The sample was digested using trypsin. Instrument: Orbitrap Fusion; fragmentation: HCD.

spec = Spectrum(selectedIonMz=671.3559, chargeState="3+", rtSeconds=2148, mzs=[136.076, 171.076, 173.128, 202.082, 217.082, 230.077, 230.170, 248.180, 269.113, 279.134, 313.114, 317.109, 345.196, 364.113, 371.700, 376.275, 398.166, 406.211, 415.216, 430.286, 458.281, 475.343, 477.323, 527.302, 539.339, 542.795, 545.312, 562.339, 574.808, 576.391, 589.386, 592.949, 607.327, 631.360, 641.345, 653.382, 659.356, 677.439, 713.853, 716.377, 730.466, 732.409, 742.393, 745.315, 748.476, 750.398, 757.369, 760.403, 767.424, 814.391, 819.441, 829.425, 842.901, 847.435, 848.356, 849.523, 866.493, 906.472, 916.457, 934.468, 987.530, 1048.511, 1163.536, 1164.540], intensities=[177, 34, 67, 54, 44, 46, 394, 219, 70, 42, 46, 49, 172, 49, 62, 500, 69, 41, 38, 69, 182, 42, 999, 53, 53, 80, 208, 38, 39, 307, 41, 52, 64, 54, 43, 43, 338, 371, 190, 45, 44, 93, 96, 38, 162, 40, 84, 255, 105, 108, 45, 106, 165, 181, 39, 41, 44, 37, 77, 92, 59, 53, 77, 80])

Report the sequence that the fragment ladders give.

The precursor m/z of 671.3559 at charge 3+ translates to a neutral mass of 2011.046 Da.

The y series is read from the C-terminus and starts from water plus a proton (19.018):
y1 376.275: +357.257 = K(+229.16)
y2 477.323: +101.048 = T
y3 576.391: +99.068 = V
y4 677.439: +101.048 = T
y5 748.476: +71.037 = A
y6 849.523: +101.047 = T
From the last y ion to the whole peptide (MH+): 1162.53 = an unresolved gap

b ladder as read from the N-terminus, with a proton (1.007) as the base:
b1 345.196: +344.189 = D with the terminal +229.16
b2 458.281: +113.085 = L/I
b3 545.312: +87.031 = S
b4 659.356: +114.044 = N
b5 760.403: +101.047 = T
b6 847.435: +87.032 = S
b7 934.468: +87.033 = S
b8 1048.511: +114.043 = N
b9 1163.536: +115.025 = D

Assigned peptide [+229.1629]-DISNTSSNDTATVTK[+229.1629], theoretical mass 2011.048 Da. These steps cannot tell L from I.

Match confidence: firm
Explained peaks:
y1	376.275
y2	477.323
y3	576.391
y4	677.439
y5	748.476
y6	849.523
b1	345.196
b2	458.281
b3	545.312
b4	659.356
b5	760.403
b6	847.435
b7	934.468
b8	1048.511
b9	1163.536
y5-H2O	730.466
y9-NH3^2	574.808
b3-H2O	527.302
b4-H2O	641.345
b5-H2O	742.393
b6-H2O	829.425
b7-H2O	916.457
a2	430.286
a4	631.360
a5	732.409
a6	819.441
a7	906.472
internal SN	202.082
internal DT	217.082
internal ND	230.077
internal SND	317.109
whole tag	230.170
b9 iso1	1164.540